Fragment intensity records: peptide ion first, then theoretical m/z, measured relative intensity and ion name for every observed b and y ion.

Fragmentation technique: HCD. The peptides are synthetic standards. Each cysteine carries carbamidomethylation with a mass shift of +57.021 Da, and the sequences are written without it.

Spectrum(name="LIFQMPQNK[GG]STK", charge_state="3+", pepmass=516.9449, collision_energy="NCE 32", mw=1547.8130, peaks={147.113: (7, "y1"), 227.175: (23, "b2"), 248.160: (2, "y2"), 335.193: (8, "y3"), 374.244: (3, "b3"), 458.746: (35, "y7^2"), 502.302: (5, "b4"), 524.266: (15, "y8^2"), 577.330: (8, "y4"), 588.296: (2, "y9^2"), 633.343: (4, "b5"), 661.830: (6, "y10^2"), 691.373: (20, "y5"), 718.372: (3, "y11^2"), 819.432: (7, "y6"), 916.485: (100, "y7"), 1047.525: (35, "y8"), 1175.584: (2, "y9")})

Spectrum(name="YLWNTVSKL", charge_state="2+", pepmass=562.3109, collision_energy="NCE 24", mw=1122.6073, peaks={132.102: (3, "y1"), 260.197: (6, "y2"), 277.155: (44, "b2"), 347.229: (10, "y3"), 424.237: (11, "y7^2"), 446.297: (5, "y4"), 463.234: (6, "b3"), 480.779: (4, "y8^2"), 496.764: (6, "b8^2"), 547.345: (7, "y5"), 577.277: (3, "b4"), 661.388: (22, "y6"), 678.325: (3, "b5"), 777.393: (4, "b6"), 847.467: (100, "y7"), 864.425: (3, "b7"), 960.551: (8, "y8"), 992.520: (3, "b8")})

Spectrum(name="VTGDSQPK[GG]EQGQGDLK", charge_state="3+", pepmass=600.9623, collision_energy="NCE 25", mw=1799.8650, peaks={147.113: (2, "y1"), 201.123: (28, "b2"), 260.197: (11, "y2"), 373.172: (3, "b4"), 432.245: (3, "y4"), 460.204: (1, "b5"), 528.751: (1, "b9^2"), 558.786: (1, "y9^2"), 560.304: (1, "y5"), 588.262: (7, "b6"), 592.781: (1, "b10^2"), 607.312: (58, "y10^2"), 617.325: (10, "y6"), 671.341: (3, "y11^2"), 714.857: (10, "y12^2"), 745.384: (7, "y7"), 771.345: (3, "b14^2"), 772.371: (7, "y13^2"), 800.882: (100, "y14^2"), 851.406: (68, "y15^2"), 874.427: (11, "y8"), 927.453: (1, "b8"), 1116.564: (1, "y9"), 1213.617: (17, "y10")})

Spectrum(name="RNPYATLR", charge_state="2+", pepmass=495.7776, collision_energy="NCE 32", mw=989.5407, peaks={175.119: (100, "y1"), 266.137: (3, "b4^2"), 271.151: (25, "b2"), 288.203: (7, "y2"), 301.656: (4, "b5^2"), 352.180: (5, "b6^2"), 360.706: (12, "y6^2"), 389.251: (5, "y3"), 408.722: (1, "b7^2"), 417.727: (1, "y7^2"), 460.288: (8, "y4"), 531.267: (12, "b4"), 602.305: (29, "b5"), 623.351: (7, "y5"), 703.352: (49, "b6"), 720.404: (87, "y6"), 816.436: (43, "b7"), 834.447: (62, "y7")})

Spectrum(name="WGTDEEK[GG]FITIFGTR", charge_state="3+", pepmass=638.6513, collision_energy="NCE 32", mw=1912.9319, peaks={175.119: (9, "y1"), 244.108: (5, "b2"), 333.188: (18, "y3"), 345.156: (3, "b3"), 460.183: (4, "b4"), 480.257: (54, "y4"), 589.225: (2, "b5"), 593.341: (36, "y5"), 694.388: (100, "y6"), 718.268: (4, "b6"), 785.399: (3, "y12^2"), 807.472: (31, "y7"), 864.434: (2, "y14^2"), 954.541: (19, "y8"), 960.406: (5, "b7"), 1107.474: (9, "b8")})